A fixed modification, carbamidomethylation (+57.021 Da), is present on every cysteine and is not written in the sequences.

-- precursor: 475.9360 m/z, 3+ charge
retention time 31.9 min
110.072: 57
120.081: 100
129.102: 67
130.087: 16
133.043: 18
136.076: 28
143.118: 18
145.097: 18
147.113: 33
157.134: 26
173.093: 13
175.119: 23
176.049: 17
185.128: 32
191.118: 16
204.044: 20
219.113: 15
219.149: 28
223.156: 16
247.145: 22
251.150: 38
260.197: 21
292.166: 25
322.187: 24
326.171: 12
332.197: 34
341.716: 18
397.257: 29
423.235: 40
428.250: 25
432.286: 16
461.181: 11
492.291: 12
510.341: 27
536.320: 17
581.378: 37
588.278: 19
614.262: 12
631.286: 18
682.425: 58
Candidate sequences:
1. (carb)-CKELGITALHIK (fairly high, 85%)
2. something else (very low, 15%)
Elemental formula: C62H108N18O18S | Precursor mass error: +3.6 ppm | Share of listed intensity explained: 51% | Backbone bonds with an ion: 9 of 11 | Protein's organism: Mus musculus | Observed mass: 1424.786 Da | Residues the ladder does not order: K2-E3, L4-G5
Fragment matches:
110.072 → H immonium
129.102 → y1-H2O
130.087 → y1-NH3
133.043 → C(cam) immonium
147.113 → y1
176.049 → a1
204.044 → b1
260.197 → y2
322.187 → internal ALH
341.716 → y6^2
397.257 → y3
423.235 → internal TALH
428.250 → internal KELG
461.181 → b3
510.341 → y4
581.378 → y5
614.262 → b5-NH3
631.286 → b5
682.425 → y6

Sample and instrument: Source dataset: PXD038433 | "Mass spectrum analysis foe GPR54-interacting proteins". organism=Mus musculus. The sample: strain: RAW264.7; material: macrophage cell line whole-cell lysate; time: 20 minutes; extract: anti-Gpr54 immunoprecipitation, on-bead tryptic digest. The peptides come from proteins digested with trypsin. Mass spectrometer: Q Exactive. Fragmentation method: HCD.